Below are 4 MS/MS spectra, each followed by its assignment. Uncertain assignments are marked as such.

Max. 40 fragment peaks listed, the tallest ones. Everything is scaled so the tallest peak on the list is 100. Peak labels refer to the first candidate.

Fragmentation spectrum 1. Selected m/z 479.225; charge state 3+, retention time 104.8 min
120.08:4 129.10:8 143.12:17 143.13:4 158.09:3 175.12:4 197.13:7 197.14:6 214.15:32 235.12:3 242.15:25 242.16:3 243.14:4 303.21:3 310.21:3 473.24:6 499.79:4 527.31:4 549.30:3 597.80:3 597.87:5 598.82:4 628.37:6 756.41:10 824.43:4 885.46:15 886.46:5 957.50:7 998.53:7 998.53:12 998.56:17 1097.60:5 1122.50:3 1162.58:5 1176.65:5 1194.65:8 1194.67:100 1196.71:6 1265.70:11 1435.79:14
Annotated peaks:
- 175.12: y1 +R
- 885.46: y7
- 235.12: b2 +YA
- 549.30: b5 +ISN
- 158.09: y1-NH3
- 120.08: F immonium
- 886.46: y7 isotope
Likeliest peptide: YAISNGFDPM[+15.9949]FR isolated at M+2 (35%) / KNQEIEDC[+57.0215]LMR (5%)
The fragments do not clearly separate these candidates.

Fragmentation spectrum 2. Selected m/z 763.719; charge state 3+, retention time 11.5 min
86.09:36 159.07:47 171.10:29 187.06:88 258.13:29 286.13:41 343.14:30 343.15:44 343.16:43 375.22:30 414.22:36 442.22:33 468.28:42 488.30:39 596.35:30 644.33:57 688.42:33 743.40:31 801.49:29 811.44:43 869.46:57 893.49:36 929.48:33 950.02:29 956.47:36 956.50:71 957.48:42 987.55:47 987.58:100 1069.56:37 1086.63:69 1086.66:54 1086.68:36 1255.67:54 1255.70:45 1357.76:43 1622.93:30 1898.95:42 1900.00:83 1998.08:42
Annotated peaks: nothing assigned
Likeliest peptide: no reliable match

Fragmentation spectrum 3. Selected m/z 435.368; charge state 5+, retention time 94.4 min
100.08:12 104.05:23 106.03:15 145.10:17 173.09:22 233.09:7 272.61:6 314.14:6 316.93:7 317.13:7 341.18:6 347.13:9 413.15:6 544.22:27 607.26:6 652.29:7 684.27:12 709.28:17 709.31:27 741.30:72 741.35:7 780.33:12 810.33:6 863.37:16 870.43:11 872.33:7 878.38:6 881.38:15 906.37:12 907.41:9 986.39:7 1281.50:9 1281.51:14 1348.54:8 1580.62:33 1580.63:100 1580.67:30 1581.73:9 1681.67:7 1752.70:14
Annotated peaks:
- 413.15: y3 +C[+57.0215]SM[+15.9949]
- 544.22: y4 +M
- 341.18: y5++ +H
- 347.13: b6++
- 104.05: M immonium
Likeliest peptide: ESEYLAHATC[+57.0215]AVC[+57.0215]HMC[+57.0215]SM[+15.9949] (40%) / ESEYLAHATC[+57.0215]AVC[+57.0215]HM[+15.9949]C[+57.0215]SM (15%)
Same sequence; the site is what is uncertain.

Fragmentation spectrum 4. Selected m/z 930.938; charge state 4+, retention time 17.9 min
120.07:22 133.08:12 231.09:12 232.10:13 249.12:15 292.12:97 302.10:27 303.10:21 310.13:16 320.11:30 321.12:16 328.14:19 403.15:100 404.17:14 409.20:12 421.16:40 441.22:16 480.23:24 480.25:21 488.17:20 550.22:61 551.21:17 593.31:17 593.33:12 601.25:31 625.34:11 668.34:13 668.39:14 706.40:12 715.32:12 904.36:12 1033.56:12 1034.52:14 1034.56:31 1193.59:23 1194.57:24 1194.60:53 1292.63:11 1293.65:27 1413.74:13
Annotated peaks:
- 488.17: y4
- 1413.74: y12
- 1193.59: y31+++
- 328.14: b4
- 441.22: b5 +I
- 625.34: b7 +SP
- 310.13: b4-H2O
- 120.07: F immonium
Likeliest peptide: AANAISPFYLSNQKADMYTYGFGTDMLFNIIDK isolated at M+1 (50%) / AANAISPFYLSDQKADMYTYGFGTDMLFNIIDK (30%) / DASFAQGM[+15.9949]LANASAQAKMLSLADQVGQAINPSNLTGN (5%)
The fragments do not clearly separate these candidates.

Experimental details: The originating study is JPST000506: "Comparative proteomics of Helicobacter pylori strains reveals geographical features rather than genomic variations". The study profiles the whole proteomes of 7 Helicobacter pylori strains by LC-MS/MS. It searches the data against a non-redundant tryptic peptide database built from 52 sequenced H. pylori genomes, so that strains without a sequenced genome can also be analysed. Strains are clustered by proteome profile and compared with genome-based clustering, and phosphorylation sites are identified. Proteins were proteolysed with trypsin. Fragments were measured at unit resolution, so match them within 0.5 m/z.